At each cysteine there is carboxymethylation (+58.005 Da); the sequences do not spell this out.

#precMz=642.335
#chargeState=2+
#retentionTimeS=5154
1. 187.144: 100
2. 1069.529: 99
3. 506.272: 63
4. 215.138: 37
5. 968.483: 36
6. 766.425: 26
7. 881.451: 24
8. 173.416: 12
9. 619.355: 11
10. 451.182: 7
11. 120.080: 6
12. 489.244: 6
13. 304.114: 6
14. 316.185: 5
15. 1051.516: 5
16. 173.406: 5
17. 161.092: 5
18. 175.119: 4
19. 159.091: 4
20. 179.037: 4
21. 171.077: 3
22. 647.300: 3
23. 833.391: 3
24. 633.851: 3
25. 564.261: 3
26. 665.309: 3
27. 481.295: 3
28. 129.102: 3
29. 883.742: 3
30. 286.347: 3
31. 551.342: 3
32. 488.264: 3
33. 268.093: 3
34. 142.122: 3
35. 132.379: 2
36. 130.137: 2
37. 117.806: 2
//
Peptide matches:
- TITSDFIPSFR | 0.99
Calculated monoisotopic mass: 1282.6558 Da; Intensity explained: 87%; Cleavages seen: 7 of 10; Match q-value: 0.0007; Source protein: Complement C3 (C3, Q2UVX4); Protein positions: 518-528; Neutral mass: 1282.655 Da; Termini: one end was not made by the enzyme
Marked peaks: a2 187.144, y9 1069.529, y4 506.272, b2 215.138, y8 968.483, y6 766.425, y7 881.451, y5 619.355, int TSDF 451.182, imm F 120.080, y4-NH3 489.244, int TSD 304.114, b3 316.185, y9-H2O 1051.516, y1 175.119, b6-H2O 647.300, b6 665.309, y4-H2O 488.264

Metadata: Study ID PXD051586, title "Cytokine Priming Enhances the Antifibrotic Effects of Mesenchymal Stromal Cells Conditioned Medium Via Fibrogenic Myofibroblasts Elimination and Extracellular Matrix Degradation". Organism: Homo sapiens. Sample details: strain: adipose-derived mesenchymal stromal cells; material: conditioned medium; treatment: none (resting); extract: proteins retained on 3 kDa filter. Cleavage enzyme: trypsin. MS used: Orbitrap Fusion.